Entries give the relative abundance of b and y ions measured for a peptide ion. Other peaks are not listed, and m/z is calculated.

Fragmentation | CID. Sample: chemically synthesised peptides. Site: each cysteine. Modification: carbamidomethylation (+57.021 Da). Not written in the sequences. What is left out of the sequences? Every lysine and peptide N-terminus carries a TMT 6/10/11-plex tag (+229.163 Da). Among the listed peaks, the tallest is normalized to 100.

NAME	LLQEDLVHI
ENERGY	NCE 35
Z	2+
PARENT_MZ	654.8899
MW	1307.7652
m/e & Intensity & ion \\
269.16 & 28 & y2 \\
343.25 & 2 & b1 \\
368.23 & 3 & y3 \\
456.34 & 2 & b2 \\
481.31 & 8 & y4 \\
584.40 & 3 & b3 \\
589.34 & 97 & b8++ \\
596.34 & 3 & y5 \\
713.44 & 4 & b4 \\
828.47 & 29 & b5 \\
941.55 & 27 & b6 \\
966.53 & 2 & y8 \\
1040.62 & 100 & b7 \\
//

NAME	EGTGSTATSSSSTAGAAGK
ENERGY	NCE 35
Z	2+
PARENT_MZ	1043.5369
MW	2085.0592
m/e & Intensity & ion \\
359.21 & 22 & b1 \\
376.28 & 14 & y1 \\
416.23 & 3 & b2 \\
433.30 & 46 & y2 \\
489.77 & 5 & y9++ \\
504.33 & 52 & y3 \\
517.28 & 15 & b3 \\
574.30 & 12 & b4 \\
575.37 & 29 & y4 \\
576.81 & 2 & y11++ \\
632.39 & 50 & y5 \\
661.34 & 21 & b5 \\
662.85 & 4 & y13++ \\
703.43 & 33 & y6 \\
713.37 & 3 & y14++ \\
762.38 & 47 & b6 \\
785.40 & 2 & y16++ \\
804.48 & 27 & y7 \\
833.42 & 36 & b7 \\
835.92 & 3 & y17++ \\
891.51 & 36 & y8 \\
934.47 & 42 & b8 \\
978.54 & 50 & y9 \\
1021.50 & 100 & b9 \\
1065.57 & 31 & y10 \\
1108.53 & 14 & b10 \\
1152.61 & 45 & y11 \\
1195.56 & 7 & b11 \\
1253.65 & 33 & y12 \\
1282.60 & 16 & b12 \\
1324.69 & 37 & y13 \\
1383.64 & 22 & b13 \\
1425.74 & 20 & y14 \\
1454.68 & 19 & b14 \\
1511.70 & 12 & b15 \\
1512.77 & 20 & y15 \\
1569.79 & 30 & y16 \\
1582.74 & 34 & b16 \\
1653.78 & 39 & b17 \\
1670.84 & 9 & y17 \\
1710.80 & 18 & b18 \\
1727.86 & 25 & y18 \\
//

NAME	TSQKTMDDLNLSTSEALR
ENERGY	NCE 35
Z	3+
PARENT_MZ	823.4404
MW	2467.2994
m/e & Intensity & ion \\
331.22 & 2 & b1 \\
359.24 & 6 & y3 \\
418.25 & 2 & b2 \\
438.74 & 1 & y8++ \\
452.29 & 3 & b4++ \\
488.28 & 4 & y4 \\
502.81 & 7 & b5++ \\
546.31 & 4 & b3 \\
568.33 & 7 & b6++ \\
575.31 & 3 & y5 \\
625.84 & 50 & b7++ \\
676.36 & 5 & y6 \\
683.36 & 100 & b8++ \\
732.85 & 1 & y13++ \\
739.90 & 11 & b9++ \\
763.39 & 16 & y7 \\
783.38 & 3 & y14++ \\
796.92 & 38 & b10++ \\
853.46 & 19 & b11++ \\
876.48 & 9 & y8 \\
896.98 & 8 & b12++ \\
903.57 & 3 & b4 \\
947.50 & 3 & b13++ \\
962.01 & 4 & y15++ \\
990.52 & 13 & y9 \\
991.02 & 7 & b14++ \\
1004.61 & 2 & b5 \\
1026.04 & 4 & y16++ \\
1055.54 & 13 & b15++ \\
1069.55 & 7 & y17++ \\
1091.06 & 13 & b16++ \\
1103.61 & 36 & y10 \\
1135.65 & 2 & b6 \\
1147.60 & 15 & b17++ \\
1218.63 & 26 & y11 \\
1250.68 & 1 & b7 \\
1333.66 & 4 & y12 \\
1464.70 & 1 & y13 \\
1565.75 & 3 & y14 \\
//

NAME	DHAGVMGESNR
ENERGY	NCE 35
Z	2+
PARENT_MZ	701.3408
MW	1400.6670
m/e & Intensity & ion \\
289.16 & 2 & y2 \\
345.20 & 81 & b1 \\
347.15 & 2 & y6++ \\
355.20 & 5 & b5++ \\
376.19 & 32 & y3 \\
420.72 & 2 & b6++ \\
449.23 & 3 & b7++ \\
482.26 & 37 & b2 \\
505.24 & 4 & y4 \\
513.75 & 6 & b8++ \\
529.25 & 9 & y10++ \\
553.29 & 27 & b3 \\
557.26 & 10 & b9++ \\
562.26 & 17 & y5 \\
610.31 & 22 & b4 \\
614.28 & 8 & b10++ \\
693.30 & 32 & y6 \\
709.38 & 20 & b5 \\
792.37 & 6 & y7 \\
840.42 & 22 & b6 \\
849.39 & 54 & y8 \\
897.45 & 8 & b7 \\
920.43 & 39 & y9 \\
1026.49 & 35 & b8 \\
1057.48 & 100 & y10 \\
1113.52 & 2 & b9 \\
1227.56 & 15 & b10 \\
//

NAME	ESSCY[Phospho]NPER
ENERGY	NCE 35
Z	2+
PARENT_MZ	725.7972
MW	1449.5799
m/e & Intensity & ion \\
304.16 & 3 & y2 \\
359.21 & 58 & b1 \\
401.21 & 61 & y3 \\
446.24 & 19 & b2 \\
503.18 & 4 & y7++ \\
515.26 & 25 & y4 \\
533.28 & 17 & b3 \\
693.31 & 75 & b4 \\
758.29 & 9 & y5 \\
918.32 & 15 & y6 \\
936.34 & 26 & b5 \\
1005.35 & 33 & y7 \\
1050.38 & 100 & b6 \\
1092.38 & 53 & y8 \\
1147.43 & 4 & b7 \\
1276.48 & 67 & b8 \\
//